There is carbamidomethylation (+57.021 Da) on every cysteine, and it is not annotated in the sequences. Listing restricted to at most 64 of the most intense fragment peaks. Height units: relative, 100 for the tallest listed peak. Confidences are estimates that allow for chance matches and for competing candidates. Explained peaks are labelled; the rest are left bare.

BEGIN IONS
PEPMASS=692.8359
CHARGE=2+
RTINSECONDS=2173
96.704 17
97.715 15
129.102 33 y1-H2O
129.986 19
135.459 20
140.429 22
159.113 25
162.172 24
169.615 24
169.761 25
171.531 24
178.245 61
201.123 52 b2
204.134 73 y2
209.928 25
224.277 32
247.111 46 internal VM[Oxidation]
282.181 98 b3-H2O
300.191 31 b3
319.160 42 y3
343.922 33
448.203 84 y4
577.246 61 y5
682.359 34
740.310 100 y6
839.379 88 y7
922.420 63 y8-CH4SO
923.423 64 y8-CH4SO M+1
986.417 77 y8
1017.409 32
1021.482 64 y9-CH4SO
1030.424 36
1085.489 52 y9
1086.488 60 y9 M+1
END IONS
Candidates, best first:
1. LSVVM[Oxidation]VYEEDGK	99%
Theoretical neutral mass: 1383.6592 Da
Precursor error: -1.4 ppm
Matched intensity: 70%
Backbone bonds with an ion: 9 of 11
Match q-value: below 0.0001
Neutral mass: 1383.657 Da

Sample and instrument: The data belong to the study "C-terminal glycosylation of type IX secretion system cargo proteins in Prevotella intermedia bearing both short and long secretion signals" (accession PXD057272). The biological source of the sample is Prevotella intermedia ATCC 25611 = DSM 20706. The sample: strain: ATCC 25611; medium: brain-heart infusion and tryptic soy broth with hemin, vitamin K and cysteine; time: 24 h growth. Enzymatic digestion was performed using trypsin. The instrument used was Orbitrap Fusion Lumos.